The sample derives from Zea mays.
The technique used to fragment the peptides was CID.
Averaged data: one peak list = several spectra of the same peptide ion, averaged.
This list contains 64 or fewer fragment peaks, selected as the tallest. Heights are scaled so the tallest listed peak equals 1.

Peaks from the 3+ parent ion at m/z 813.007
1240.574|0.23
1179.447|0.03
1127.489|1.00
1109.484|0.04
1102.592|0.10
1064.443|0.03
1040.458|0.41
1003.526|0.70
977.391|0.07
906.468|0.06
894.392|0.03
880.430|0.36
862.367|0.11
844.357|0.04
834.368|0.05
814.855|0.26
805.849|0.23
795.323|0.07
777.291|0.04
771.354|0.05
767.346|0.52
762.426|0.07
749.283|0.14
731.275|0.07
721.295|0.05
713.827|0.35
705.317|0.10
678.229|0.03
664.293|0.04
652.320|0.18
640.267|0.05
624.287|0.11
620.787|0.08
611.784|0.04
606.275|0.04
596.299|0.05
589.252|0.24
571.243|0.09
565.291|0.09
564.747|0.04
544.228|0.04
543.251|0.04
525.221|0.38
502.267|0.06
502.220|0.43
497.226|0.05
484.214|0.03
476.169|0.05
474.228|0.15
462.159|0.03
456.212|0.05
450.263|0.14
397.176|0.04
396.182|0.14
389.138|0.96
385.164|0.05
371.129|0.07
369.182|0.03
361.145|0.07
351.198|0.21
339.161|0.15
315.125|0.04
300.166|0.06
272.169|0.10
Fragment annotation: 462.159 [b4]; 474.228 [y4-H2O]; 564.747 [y10 2+]; 589.252 [y5-H2O]; 664.293 [y6]; 795.323 [y7]; 805.849 [y15-NH3 2+]; 894.392 [y8]
Interpretation: C[Carbamidomethyl]SDVSC[Carbamidomethyl]TIDASLSM[Oxidation]VMGDDMVK
Conf.: possible, 60%